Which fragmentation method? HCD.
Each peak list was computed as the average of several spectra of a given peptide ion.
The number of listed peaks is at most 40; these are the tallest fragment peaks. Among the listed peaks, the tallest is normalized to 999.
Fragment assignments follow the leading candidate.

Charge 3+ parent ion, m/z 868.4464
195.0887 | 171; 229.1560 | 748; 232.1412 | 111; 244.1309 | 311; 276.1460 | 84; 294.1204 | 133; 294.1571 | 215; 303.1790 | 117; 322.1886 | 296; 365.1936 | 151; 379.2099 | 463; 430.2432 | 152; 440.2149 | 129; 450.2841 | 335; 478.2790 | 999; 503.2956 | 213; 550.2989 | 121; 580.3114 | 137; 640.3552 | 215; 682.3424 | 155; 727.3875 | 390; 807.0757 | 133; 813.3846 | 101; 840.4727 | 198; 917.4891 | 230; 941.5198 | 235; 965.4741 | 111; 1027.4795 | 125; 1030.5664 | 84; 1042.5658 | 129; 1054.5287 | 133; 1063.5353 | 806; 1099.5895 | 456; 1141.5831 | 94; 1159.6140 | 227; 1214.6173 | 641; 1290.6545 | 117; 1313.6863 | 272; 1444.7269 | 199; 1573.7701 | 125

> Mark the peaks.
232.1412 is y2 +GR, 303.1790 is y3 +A, 503.2956 is y5 +SL, 640.3552 is y6 +H, 727.3875 is y7 +S, 840.4727 is y8 +L, 941.5198 is y9 +T, 1042.5658 is y10 +T, 1099.5895 is y11 +G, 550.2989 is y11^2+, 1214.6173 is y12 +D, 1313.6863 is y13 +V, 1444.7269 is y14 +M, 1573.7701 is y15 +E, 965.4741 is y19^2+, 1063.5353 is y21^2+ +PV, 1141.5831 is y23^2+ +GV, 807.0757 is y24^3+ +H, 322.1886 is b3 +IAH, 379.2099 is b4 +G, 478.2790 is b5 +V, 917.4891 is b10, 1030.5664 is b11 +L, 1159.6140 is b12 +E, 580.3114 is b12^2+, 1290.6545 is b13 +M, 1054.5287 is y21-H2O^2+, 450.2841 is a5, 195.0887 is internal HG, 294.1571 is internal HGV, 365.1936 is internal AHGV, 440.2149 is internal PVGGE

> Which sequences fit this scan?
IAHGVPVGGELEMVDGTTLSHSLAGR
Probability correct: 99%
Lower-ranked matches: nothing close